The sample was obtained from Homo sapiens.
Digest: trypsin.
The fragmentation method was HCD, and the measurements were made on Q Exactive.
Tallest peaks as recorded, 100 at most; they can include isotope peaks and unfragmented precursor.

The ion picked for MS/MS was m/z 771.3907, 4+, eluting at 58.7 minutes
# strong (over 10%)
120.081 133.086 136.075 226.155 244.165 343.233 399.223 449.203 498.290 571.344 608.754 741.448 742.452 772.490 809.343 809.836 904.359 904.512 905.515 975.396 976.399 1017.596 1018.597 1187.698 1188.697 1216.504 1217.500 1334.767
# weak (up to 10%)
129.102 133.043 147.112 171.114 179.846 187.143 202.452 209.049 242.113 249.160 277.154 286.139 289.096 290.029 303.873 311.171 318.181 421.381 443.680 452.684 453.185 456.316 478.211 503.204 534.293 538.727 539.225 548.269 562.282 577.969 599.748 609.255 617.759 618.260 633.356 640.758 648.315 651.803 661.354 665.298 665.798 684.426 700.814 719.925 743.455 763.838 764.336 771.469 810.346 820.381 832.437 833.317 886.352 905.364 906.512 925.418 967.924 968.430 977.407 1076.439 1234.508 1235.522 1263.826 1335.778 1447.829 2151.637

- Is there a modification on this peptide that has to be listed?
  Yes. Modification entry: oxidation on M2 and carbamidomethylation on C17.

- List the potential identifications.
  {"AM[Oxidation]FHGGESAATGTIAGC[Carbamidomethyl]LFGLLYGLDLVPK": 0.99}

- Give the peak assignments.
  imm(F) = 120.081, y1-H2O = 129.102, imm(C(cam)) = 133.043, imm(Y) = 136.075, y1 = 147.112, internal GL = 171.114, y2-H2O = 226.155, y2 = 244.165, internal LY-CO = 249.160, internal LY = 277.154, internal GLD = 286.139, internal AGC[Carbamidomethyl] = 289.096, internal LFG = 318.181, y3 = 343.233, internal GLDL = 399.223, b9-H2O++ = 443.680, internal YGLD = 449.203, b9++ = 452.684, b9++ isotope = 453.185, y4 = 456.316, internal GC[Carbamidomethyl]LF = 478.211, b4 = 503.204, b11++ = 538.727, b11++ isotope = 539.225, y5 = 571.344, b13-H2O++ = 608.754, b13-H2O++ isotope = 609.255, b13++ = 617.759, b13++ isotope = 618.260, b14-H2O++ = 665.298, b14-H2O++ isotope = 665.798, y6 = 684.426, b15-H2O++ = 700.814, y7 = 741.448, y7 isotope = 742.452, y7 2nd isotope = 743.455, b17-H2O++ = 809.343, b8 = 833.317, b9-H2O = 886.352, b9 = 904.359, y8 = 904.512, b9 isotope = 905.364, y8 isotope = 905.515, y8 2nd isotope = 906.512, b20-H2O++ = 967.924, b20-H2O++ isotope = 968.430, b10 = 975.396, b10 isotope = 976.399, b10 2nd isotope = 977.407, y9 = 1017.596, y9 isotope = 1018.597, b11 = 1076.439, y11 = 1187.698, y11 isotope = 1188.697, b13-H2O = 1216.504, b13-H2O isotope = 1217.500, b13 = 1234.508, b13 isotope = 1235.522, y12 = 1334.767, y12 isotope = 1335.778

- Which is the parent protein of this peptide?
  Inactive ADP-ribosyltransferase ARH2 (ADPRHL1, Q8NDY3), residues 298 to 327.

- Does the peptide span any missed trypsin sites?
  None present.

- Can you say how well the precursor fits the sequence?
  The mass error is +1.1 ppm, as the calculated m/z is 771.3899.

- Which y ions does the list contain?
  y1, y2, y3, y4, y5, y6, y7, y8, y9, y11 and y12.